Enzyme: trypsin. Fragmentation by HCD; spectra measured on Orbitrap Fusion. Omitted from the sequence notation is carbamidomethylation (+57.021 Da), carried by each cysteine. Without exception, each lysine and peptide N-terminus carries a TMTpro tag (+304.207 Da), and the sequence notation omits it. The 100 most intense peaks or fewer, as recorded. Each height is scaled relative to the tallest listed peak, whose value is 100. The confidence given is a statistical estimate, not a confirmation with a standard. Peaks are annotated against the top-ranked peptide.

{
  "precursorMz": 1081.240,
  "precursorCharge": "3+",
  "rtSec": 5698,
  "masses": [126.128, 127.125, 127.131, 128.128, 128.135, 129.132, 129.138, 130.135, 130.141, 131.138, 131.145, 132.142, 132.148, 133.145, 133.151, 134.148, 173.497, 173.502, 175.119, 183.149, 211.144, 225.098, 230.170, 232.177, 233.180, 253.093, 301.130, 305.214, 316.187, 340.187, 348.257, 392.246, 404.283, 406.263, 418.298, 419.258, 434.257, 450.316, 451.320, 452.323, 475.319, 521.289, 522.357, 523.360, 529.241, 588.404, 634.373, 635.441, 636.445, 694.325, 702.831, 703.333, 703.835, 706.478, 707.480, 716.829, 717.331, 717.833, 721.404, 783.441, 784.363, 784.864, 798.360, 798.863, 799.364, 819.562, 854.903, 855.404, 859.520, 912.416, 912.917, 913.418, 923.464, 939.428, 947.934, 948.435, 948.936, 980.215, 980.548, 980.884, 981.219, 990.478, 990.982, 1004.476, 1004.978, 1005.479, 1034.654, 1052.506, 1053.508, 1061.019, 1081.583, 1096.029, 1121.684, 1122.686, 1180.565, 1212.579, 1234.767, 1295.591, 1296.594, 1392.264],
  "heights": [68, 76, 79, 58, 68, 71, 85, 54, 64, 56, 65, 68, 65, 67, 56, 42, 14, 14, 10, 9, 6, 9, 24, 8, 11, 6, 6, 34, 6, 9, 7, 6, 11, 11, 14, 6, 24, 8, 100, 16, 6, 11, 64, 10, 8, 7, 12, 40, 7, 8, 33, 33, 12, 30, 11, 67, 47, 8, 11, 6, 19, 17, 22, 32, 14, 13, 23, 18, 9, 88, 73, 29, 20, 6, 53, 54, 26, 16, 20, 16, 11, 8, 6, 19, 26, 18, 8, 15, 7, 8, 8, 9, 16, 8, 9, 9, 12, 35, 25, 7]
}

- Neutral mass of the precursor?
  3240.698 Da = 3 × (m/z − 1.00728).

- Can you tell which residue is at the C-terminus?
  K, lysine.

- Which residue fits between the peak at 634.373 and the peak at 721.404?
  The spacing of 87.031 matches serine (S), whose residue mass is 87.032.

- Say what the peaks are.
    451.320 y1
  522.357 y2
  635.441 y3
  706.478 y4
  819.562 y5
  1034.654 y7
  1121.684 y8
  1234.767 y9
  434.257 b1
  521.289 b2
  634.373 b3
  721.404 b4
  923.464 b6
  1052.506 b7
  1180.565 b8
  1295.591 b9
  716.829 b10 2+
  798.360 b11 2+
  854.903 b12 2+
  912.416 b13 2+
  947.934 b14 2+
  1004.476 b15 2+
  1061.019 b16 2+
  939.428 b14-NH3 2+
  1096.029 b17-NH3 2+
  406.263 a1
  225.098 internal DH-CO
  253.093 internal DH
  301.130 internal HY
  529.241 internal DHYL
  305.214 cleaved tag
  126.128 reporter ion
  127.125 reporter ion
  127.131 reporter ion
  128.128 reporter ion
  128.135 reporter ion
  129.132 reporter ion
  129.138 reporter ion
  130.135 reporter ion
  130.141 reporter ion
  131.138 reporter ion
  131.145 reporter ion
  132.142 reporter ion
  132.148 reporter ion
  133.145 reporter ion
  133.151 reporter ion
  134.148 reporter ion
  452.323 y1 isotope
  523.360 y2 isotope
  636.445 y3 isotope
  707.480 y4 isotope
  717.331 b10 2+ isotope
  717.833 b10 2+ 2nd isotope
  798.863 b11 2+ isotope
  799.364 b11 2+ 2nd isotope
  855.404 b12 2+ isotope
  912.917 b13 2+ isotope
  913.418 b13 2+ 2nd isotope
  948.435 b14 2+ isotope
  948.936 b14 2+ 2nd isotope
  1004.978 b15 2+ isotope
  1005.479 b15 2+ 2nd isotope
  1053.508 b7 isotope
  1122.686 y8 isotope
  1296.594 b9 isotope

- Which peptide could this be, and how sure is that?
  1. ESLSSDEQDHYLDALLSSQLALAK | 0.99

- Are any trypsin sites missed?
  Zero.

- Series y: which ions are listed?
  y1, y2, y3, y4, y5, y7, y8 and y9.